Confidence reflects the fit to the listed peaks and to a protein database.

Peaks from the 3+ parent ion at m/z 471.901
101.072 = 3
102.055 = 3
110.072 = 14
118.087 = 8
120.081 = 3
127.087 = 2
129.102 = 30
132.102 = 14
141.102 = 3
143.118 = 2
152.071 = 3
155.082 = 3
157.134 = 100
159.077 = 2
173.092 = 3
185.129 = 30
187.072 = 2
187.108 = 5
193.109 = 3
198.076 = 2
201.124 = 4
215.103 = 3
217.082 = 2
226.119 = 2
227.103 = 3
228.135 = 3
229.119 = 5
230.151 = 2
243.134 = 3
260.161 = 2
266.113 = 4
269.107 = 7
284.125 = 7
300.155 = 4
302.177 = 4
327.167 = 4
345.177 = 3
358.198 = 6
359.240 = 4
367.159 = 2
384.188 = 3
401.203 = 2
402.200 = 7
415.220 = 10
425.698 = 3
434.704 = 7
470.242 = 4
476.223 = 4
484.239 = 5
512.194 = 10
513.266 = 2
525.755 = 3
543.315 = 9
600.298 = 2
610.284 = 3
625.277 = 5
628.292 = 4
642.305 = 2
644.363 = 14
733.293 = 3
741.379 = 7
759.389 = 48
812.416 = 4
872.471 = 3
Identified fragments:
  110.072 immonium H
  512.194 b4
  118.087 y1
  269.107 b2
  434.704 b7^2
  625.277 b5
  484.239 b8^2
  101.072 immonium Q
  425.698 b7-18^2
  525.755 b9-18^2
  215.103 y2-17
Top candidate: HMQDLKDVTNNV (prob. 0.90)
Mods: none
Theoretical neutral mass: 1412.6718 Da
Intensity explained: 14%
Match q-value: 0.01
From protein: Septin-7 (SEPTIN7, Q16181)
Species: Homo sapiens
Observed mass: 1412.681 Da
Stretches of unproven order: H1-M2, Q3-D4, K6-D7, T9-N11

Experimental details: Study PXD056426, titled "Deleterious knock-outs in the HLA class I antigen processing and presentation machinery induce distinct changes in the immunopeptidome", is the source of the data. Material from Homo sapiens was analysed. Sample conditions: strain: HAP1; material: cultured cells; extract: HLA class I immunopeptides (W6/32 immunoprecipitation). Measurement was carried out with no protease digestion. The spectra come from Q Exactive HF, and fragmentation was by HCD.